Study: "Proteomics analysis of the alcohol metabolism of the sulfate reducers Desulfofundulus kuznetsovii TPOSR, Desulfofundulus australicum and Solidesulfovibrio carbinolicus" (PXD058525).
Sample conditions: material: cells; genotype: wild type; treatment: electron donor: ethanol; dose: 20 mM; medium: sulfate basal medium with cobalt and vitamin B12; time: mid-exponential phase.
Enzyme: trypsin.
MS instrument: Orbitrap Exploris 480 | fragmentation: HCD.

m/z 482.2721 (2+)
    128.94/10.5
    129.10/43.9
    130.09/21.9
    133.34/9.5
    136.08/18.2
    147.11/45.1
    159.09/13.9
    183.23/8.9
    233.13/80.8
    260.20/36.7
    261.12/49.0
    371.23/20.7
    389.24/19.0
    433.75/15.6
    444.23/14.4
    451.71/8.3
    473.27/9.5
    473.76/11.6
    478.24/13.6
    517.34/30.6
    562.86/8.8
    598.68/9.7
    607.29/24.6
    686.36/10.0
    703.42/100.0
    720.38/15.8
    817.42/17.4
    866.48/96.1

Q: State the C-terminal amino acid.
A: Lysine (K).

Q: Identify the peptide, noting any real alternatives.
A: PYWKELK, almost certain

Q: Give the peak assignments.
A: 703.42 [y5], 866.48 [y6], 233.13 [a2], 261.12 [b2], 147.11 [y1], 129.10 [y1-H2O], 260.20 [y2], 517.34 [y4], 607.29 [int(YWKE)], 130.09 [y1-NH3], 371.23 [y3-H2O], 389.24 [y3], 136.08 [immonium Y], 817.42 [b6], 433.75 [y6²⁺], 444.23 [int(WKE)], 159.09 [immonium W], 473.76 [precursor-NH3²⁺], 473.27 [precursor-H2O²⁺]

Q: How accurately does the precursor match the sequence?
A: The calculated m/z equals 482.2686; accordingly, the error equals +7.4 ppm.

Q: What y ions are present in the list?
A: y1, y2, y3, y4, y5 and y6.